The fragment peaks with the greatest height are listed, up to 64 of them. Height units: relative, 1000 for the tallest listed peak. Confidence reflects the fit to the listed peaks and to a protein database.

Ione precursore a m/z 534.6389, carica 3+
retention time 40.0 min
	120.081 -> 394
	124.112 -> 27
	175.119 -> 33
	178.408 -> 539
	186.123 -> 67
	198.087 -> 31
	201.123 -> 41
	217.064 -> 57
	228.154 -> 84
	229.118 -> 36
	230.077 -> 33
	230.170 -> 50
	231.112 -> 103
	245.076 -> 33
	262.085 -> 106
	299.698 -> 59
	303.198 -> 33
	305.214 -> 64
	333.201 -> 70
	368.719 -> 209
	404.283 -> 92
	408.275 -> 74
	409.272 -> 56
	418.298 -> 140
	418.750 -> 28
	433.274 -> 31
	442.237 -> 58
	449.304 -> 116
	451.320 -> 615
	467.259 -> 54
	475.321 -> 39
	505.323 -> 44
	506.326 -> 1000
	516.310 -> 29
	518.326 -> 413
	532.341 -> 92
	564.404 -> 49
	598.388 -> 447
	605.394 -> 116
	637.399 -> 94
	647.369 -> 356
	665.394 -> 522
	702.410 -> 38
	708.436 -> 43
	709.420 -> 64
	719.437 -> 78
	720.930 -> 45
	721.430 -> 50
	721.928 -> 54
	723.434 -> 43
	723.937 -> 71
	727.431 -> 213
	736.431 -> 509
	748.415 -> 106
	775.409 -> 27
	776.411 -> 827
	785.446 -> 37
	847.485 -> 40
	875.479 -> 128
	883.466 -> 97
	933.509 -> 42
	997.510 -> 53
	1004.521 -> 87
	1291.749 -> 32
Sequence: (tmtpro)-LGGDEVEFK(tmtpro)
Certainty: almost certain
Calculated monoisotopic mass: 1600.8958 Da | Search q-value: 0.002 | From protein: Beta-hexosaminidase subunit beta (HEXB, P07686) | Taxon: Homo sapiens | Specificity: one end was not made by the enzyme
Marked peaks: 120.08 immonium F, 230.08 GGD internal, 299.70 y2^2, 305.21 cleaved tag, 418.30 b1, 451.32 y1, 475.32 b2, 532.34 b3, 598.39 y2, 647.37 b4, 709.42 y3-H2O, 727.43 y3, 748.42 a5, 776.41 b5, 847.49 a6, 875.48 b6, 1004.52 b7

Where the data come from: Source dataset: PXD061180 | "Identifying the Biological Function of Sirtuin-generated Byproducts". The biological material was derived from Homo sapiens. Conditions of this sample: strain: HCT116; material: cell lysate; extract: soluble fraction after 48-58 °C heat gradient; multiplexed treatments: water control, O-acetyl-ADP-ribose, ADP-ribose, nicotinamide, NAD, AMP (1 mM each). Protease: trypsin. For these measurements the instrument was Orbitrap Fusion Lumos and fragmentation was done by HCD.